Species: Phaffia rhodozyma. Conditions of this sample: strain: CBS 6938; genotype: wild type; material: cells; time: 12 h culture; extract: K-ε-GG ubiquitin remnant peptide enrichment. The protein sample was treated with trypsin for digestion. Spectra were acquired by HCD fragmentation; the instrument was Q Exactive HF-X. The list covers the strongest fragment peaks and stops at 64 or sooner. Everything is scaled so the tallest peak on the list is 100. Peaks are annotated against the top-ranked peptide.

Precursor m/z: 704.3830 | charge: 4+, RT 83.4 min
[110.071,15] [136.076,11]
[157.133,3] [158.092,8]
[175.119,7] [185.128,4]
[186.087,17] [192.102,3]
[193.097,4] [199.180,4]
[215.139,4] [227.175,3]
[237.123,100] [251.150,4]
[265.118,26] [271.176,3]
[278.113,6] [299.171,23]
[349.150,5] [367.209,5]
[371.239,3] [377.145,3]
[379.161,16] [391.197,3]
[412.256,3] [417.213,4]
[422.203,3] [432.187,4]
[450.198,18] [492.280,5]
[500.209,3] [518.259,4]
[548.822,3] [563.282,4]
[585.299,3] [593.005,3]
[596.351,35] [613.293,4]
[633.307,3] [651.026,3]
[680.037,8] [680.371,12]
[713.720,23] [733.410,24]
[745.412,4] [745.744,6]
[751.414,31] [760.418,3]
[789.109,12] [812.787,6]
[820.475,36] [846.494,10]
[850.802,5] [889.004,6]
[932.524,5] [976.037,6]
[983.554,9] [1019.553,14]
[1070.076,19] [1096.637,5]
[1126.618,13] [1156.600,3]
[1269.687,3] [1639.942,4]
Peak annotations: 175.12 is y1; 371.24 is y3; 596.35 is y5; 733.41 is y6; 367.21 is y6^2+; 846.49 is y7; 983.55 is y8; 492.28 is y8^2+; 1096.64 is y9; 548.82 is y9^2+; 1639.94 is y14; 820.48 is y14^2+; 889.00 is y15^2+; 593.01 is y15^3+; 932.52 is y16^2+; 976.04 is y17^2+; 651.03 is y17^3+; 1019.55 is y18^2+; 680.04 is y18^3+; 1070.08 is y19^2+; 713.72 is y19^3+; 1126.62 is y20^2+; 751.41 is y20^3+; 789.11 is y21^3+; 812.79 is y22^3+; 850.80 is y23^3+; 265.12 is b2; 379.16 is b3; 450.20 is b4; 563.28 is b5; 158.09 is y1-NH3; 432.19 is b4-H2O; 237.12 is a2; 422.20 is a4; 157.13 is int(AI-CO); 185.13 is int(AI); 186.09 is int(NA); 199.18 is int(IL-CO); 215.14 is int(LT); 227.18 is int(IL); 251.15 is int(LH); 278.11 is int(YN); 299.17 is int(NAI); 349.15 is int(YNA); 412.26 is int(NAIL); 110.07 is imm H; 136.08 is imm Y; 680.37 is y18^3+ M+1
Match: TYNAILTSSSHPSFLVLHLHPQPVR
Conf.: confident, 99%
Mods: none
Calculated mass: 2813.4977 Da
Precursor mass error: +1.8 ppm
Bonds covered: 17 of 24
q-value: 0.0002
Observed mass: 2813.503 Da
Residues the ladder does not order: T1-Y2, P12-V16, P21-Q22, P23-V24